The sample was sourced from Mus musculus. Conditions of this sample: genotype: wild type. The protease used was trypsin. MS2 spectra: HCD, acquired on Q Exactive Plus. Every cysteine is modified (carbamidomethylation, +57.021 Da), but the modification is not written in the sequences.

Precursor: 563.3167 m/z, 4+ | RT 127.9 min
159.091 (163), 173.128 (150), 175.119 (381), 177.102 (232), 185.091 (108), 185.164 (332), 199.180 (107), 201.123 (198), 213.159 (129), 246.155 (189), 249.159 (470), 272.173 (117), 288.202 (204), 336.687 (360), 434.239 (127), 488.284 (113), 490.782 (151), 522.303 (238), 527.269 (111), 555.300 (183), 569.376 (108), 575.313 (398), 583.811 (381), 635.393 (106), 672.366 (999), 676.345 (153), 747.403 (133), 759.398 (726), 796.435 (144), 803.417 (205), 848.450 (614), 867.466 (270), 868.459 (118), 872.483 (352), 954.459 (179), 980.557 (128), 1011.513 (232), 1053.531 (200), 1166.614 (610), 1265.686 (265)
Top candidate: LVSRPQDALEGVILSPSLEAR
Conf.: very high
Next best: n/a
Molecular formula: C98H168N28O32
Precursor error: -0.1 ppm
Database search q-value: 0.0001
From protein: ATPase family AAA domain-containing protein 3A (Atad3a, Q925I1)
Residues: 306-326
Taxon: Mus musculus
Neutral mass: 2249.238 Da
Stretches of unproven order: L1-V2, S3-D7, L18-E19
Fragment matches:
- 173.128: int LS-CO
- 175.119: y1
- 185.091: int SP
- 185.164: a2
- 201.123: int LS
- 213.159: b2
- 246.155: y2
- 336.687: y6^2+
- 434.239: b8^2+
- 488.284: y4
- 490.782: b9^2+
- 555.300: b10^2+
- 575.313: y5
- 583.811: b11^2+
- 672.366: y6
- 759.398: y7
- 796.435: b7
- 867.466: b8
- 872.483: y8
- 980.557: b9
- 1166.614: b11
- 1265.686: b12